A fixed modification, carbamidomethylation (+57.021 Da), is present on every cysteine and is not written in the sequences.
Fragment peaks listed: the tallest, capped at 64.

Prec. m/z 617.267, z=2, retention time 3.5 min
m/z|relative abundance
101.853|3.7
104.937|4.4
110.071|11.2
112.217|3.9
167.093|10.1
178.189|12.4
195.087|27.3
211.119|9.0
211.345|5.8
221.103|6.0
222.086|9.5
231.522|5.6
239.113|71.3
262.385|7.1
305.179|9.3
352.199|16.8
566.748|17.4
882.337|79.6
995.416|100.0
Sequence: THICCLNCR 90%
Chemical formula: C47H80N18O15S3 | Calculated monoisotopic mass: 1232.5213 Da | Explained intensity: 76% | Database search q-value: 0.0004 | Observed mass: 1232.519 Da
Ion assignments: y6 (882.337); y7 (995.416); y8(2+) (566.748); b2 (239.113); b3 (352.199); b2-18 (221.103); a2 (211.119); Imm-H (110.071)

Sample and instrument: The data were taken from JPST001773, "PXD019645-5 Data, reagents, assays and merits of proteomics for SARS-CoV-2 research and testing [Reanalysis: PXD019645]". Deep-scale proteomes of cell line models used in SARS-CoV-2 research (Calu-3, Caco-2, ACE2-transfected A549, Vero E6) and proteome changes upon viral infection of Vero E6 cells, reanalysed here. Proteolysis was carried out with trypsin. The mass spectrometer used for acquisition was Orbitrap Fusion Lumos.